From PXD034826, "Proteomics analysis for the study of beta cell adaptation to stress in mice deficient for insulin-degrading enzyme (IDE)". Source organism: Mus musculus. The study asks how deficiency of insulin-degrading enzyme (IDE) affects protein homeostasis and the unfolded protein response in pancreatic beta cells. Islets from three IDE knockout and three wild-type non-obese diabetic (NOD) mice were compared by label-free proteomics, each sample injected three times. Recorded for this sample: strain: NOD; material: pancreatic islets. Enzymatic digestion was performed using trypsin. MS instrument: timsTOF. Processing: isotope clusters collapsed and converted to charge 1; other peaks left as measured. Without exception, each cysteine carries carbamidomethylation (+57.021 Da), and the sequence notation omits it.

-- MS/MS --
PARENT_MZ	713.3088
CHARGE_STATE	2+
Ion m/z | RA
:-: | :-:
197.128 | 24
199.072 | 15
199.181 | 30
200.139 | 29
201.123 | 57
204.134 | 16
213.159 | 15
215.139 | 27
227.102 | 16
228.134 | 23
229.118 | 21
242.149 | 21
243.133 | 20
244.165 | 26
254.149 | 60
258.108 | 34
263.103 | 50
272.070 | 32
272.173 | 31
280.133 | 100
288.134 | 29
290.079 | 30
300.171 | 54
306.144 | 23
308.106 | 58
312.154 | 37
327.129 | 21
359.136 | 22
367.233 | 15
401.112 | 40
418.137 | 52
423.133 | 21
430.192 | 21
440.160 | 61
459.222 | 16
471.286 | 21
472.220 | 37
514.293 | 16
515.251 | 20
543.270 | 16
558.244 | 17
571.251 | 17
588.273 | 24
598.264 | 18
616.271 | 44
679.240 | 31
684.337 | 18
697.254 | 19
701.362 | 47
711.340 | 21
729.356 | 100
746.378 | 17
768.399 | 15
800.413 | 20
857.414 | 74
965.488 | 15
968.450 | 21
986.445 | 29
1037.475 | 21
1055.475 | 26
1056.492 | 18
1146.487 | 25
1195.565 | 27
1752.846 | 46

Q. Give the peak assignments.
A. 440.160 y3 +CFN, 697.254 y5 +QE, 300.171 b2 +LW, 472.220 b4 +GD, 616.271 b6 +SG, 729.356 b7 +I, 857.414 b8 +Q, 1146.487 b10 +EC, 263.103 y2-NH3, 423.133 y3-NH3, 598.264 b6-H2O, 711.340 b7-H2O, 968.450 b9-H2O, 272.173 a2, 588.273 a6, 701.362 a7, 359.136 internal WGD, 418.137 internal QEC

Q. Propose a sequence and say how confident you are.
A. LWGDSGIQECFN
ID confidence: almost certain